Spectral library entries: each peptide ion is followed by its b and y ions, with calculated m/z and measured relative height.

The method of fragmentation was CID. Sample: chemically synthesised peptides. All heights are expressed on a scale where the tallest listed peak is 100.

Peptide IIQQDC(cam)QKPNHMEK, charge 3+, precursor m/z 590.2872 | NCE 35
x=227.175 y=6 "b2"; x=355.234 y=3 "b3"; x=483.293 y=1 "b4"; x=643.784 y=7 "y10++"; x=707.814 y=20 "y11++"; x=755.350 y=6 "y6"; x=771.843 y=100 "y12++"; x=811.874 y=3 "b13++"; x=828.385 y=15 "y13++"

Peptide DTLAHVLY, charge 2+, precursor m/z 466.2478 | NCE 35
x=182.081 y=7 "y1"; x=217.082 y=75 "b2"; x=295.165 y=8 "y2"; x=330.166 y=33 "b3"; x=358.211 y=4 "y6++"; x=375.711 y=1 "b7++"; x=401.203 y=25 "b4"; x=531.293 y=34 "y4"; x=602.330 y=52 "y5"; x=637.330 y=7 "b6";
x=715.414 y=100 "y6"; x=750.414 y=8 "b7"

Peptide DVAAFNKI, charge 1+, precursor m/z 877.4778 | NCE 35
x=260.197 y=5 "y2"; x=286.140 y=24 "b3"; x=357.177 y=64 "b4"; x=374.240 y=39 "y3"; x=504.245 y=83 "b5"; x=521.308 y=59 "y4"; x=592.345 y=63 "y5"; x=618.288 y=50 "b6"; x=663.382 y=73 "y6"; x=746.383 y=45 "b7";
x=762.451 y=100 "y7"

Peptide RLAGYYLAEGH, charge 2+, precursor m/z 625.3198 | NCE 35
x=213.098 y=15 "y2"; x=270.192 y=2 "b2"; x=341.230 y=2 "b3"; x=342.141 y=9 "y3"; x=362.692 y=1 "b6++"; x=398.251 y=4 "b4"; x=413.178 y=15 "y4"; x=419.235 y=3 "b7++"; x=426.698 y=1 "y7++"; x=454.753 y=4 "b8++";
x=490.727 y=4 "y9++"; x=519.274 y=32 "b9++"; x=526.262 y=13 "y5"; x=547.269 y=6 "y10++"; x=561.314 y=12 "b5"; x=689.325 y=6 "y6"; x=724.378 y=18 "b6"; x=837.462 y=31 "b7"; x=852.389 y=21 "y7"; x=908.499 y=36 "b8";
x=909.410 y=17 "y8"; x=980.447 y=8 "y9"; x=1037.542 y=55 "b9"; x=1093.531 y=36 "y10"; x=1094.563 y=100 "b10"

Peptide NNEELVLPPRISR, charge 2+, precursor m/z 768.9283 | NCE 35
x=229.093 y=4 "b2"; x=262.151 y=3 "y2"; x=358.136 y=10 "b3"; x=363.224 y=6 "y6++"; x=375.235 y=4 "y3"; x=419.767 y=7 "y7++"; x=469.301 y=9 "y8++"; x=487.178 y=13 "b4"; x=525.843 y=37 "y9++"; x=531.336 y=4 "y4";
x=581.814 y=8 "b10++"; x=590.364 y=46 "y10++"; x=600.262 y=14 "b5"; x=628.389 y=5 "y5"; x=638.356 y=7 "b11++"; x=654.885 y=23 "y11++"; x=681.872 y=10 "b12++"; x=699.331 y=10 "b6"; x=711.907 y=10 "y12++"; x=725.442 y=100 "y6";
x=812.415 y=3 "b7"; x=838.526 y=26 "y7"; x=909.468 y=1 "b8"; x=937.594 y=10 "y8"; x=1006.520 y=3 "b9"; x=1050.678 y=7 "y9"; x=1162.621 y=7 "b10"; x=1179.721 y=3 "y10"; x=1275.706 y=3 "b11"; x=1362.738 y=12 "b12"

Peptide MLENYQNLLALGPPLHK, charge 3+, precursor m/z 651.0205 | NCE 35
x=199.132 y=2 "y3++"; x=245.132 y=6 "b2"; x=284.172 y=5 "y2"; x=296.184 y=2 "y5++"; x=324.695 y=3 "y6++"; x=374.174 y=7 "b3"; x=381.237 y=6 "y7++"; x=397.256 y=2 "y3"; x=416.756 y=4 "y8++"; x=473.298 y=4 "y9++";
x=488.217 y=4 "b4"; x=494.309 y=6 "y4"; x=529.840 y=5 "y10++"; x=586.861 y=18 "y11++"; x=591.361 y=21 "y5"; x=732.422 y=13 "y13++"; x=761.467 y=17 "y7"; x=779.339 y=3 "b6"; x=789.444 y=26 "y14++"; x=832.504 y=23 "y8";
x=853.965 y=100 "y15++"; x=893.382 y=7 "b7"; x=902.974 y=9 "b16++"; x=910.507 y=31 "y16++"; x=945.588 y=8 "y9"; x=1006.466 y=11 "b8"; x=1058.672 y=5 "y10"; x=1119.550 y=3 "b9"; x=1172.715 y=3 "y11"; x=1190.587 y=10 "b10"

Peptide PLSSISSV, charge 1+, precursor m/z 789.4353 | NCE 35
x=292.150 y=8 "y3"; x=298.176 y=53 "b3"; x=385.208 y=45 "b4"; x=405.234 y=4 "y4"; x=492.266 y=12 "y5"; x=498.292 y=100 "b5"; x=579.298 y=28 "y6"; x=585.324 y=72 "b6"; x=672.356 y=57 "b7"; x=692.383 y=5 "y7"

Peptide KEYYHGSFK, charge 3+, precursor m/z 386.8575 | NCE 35
x=147.113 y=2 "y1"; x=288.150 y=4 "y5++"; x=361.169 y=8 "b5++"; x=369.682 y=3 "y6++"; x=381.213 y=100 "y3"; x=421.208 y=1 "b3"; x=433.196 y=3 "b7++"; x=438.235 y=19 "y4"; x=451.214 y=13 "y7++"; x=506.730 y=41 "b8++";
x=515.735 y=22 "y8++"; x=575.294 y=2 "y5"; x=584.271 y=3 "b4"; x=738.357 y=1 "y6"

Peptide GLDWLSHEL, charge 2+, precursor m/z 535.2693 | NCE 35
x=171.113 y=10 "b2"; x=243.121 y=7 "y4++"; x=261.145 y=3 "y2"; x=286.140 y=16 "b3"; x=392.703 y=2 "y6++"; x=398.203 y=34 "y3"; x=405.201 y=2 "b7++"; x=450.217 y=18 "y7++"; x=469.722 y=24 "b8++"; x=472.219 y=26 "b4";
x=485.235 y=100 "y4"; x=506.759 y=14 "y8++"; x=585.303 y=57 "b5"; x=598.320 y=59 "y5"; x=672.335 y=20 "b6"; x=784.399 y=31 "y6"; x=809.394 y=13 "b7"; x=899.426 y=49 "y7"; x=938.437 y=22 "b8"